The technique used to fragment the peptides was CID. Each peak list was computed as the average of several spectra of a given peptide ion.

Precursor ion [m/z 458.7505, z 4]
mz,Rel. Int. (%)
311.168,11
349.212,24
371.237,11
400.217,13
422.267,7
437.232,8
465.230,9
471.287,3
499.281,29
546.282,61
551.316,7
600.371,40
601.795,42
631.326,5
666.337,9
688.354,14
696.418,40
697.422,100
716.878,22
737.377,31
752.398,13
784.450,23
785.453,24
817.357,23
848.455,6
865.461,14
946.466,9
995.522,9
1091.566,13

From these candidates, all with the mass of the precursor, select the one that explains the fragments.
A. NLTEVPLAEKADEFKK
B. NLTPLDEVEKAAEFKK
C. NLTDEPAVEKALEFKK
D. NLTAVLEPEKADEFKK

Answer: D
Series b and y, matched ions: 6 for A, 3 for B, 3 for C and 11 for D.

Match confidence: 99%
Matched peaks: 546.282 is y9²⁺ | 601.795 is y10-H2O²⁺ | 737.377 is y6 | 499.281 is b5 | 716.878 is y12²⁺ | 865.461 is y7 | 752.398 is y13²⁺ | 1091.566 is y9 | 400.217 is b4 | 311.168 is b3-H2O | 666.337 is y5 | 551.316 is y4 | 422.267 is y3 | 848.455 is y7-NH3 | 471.287 is a5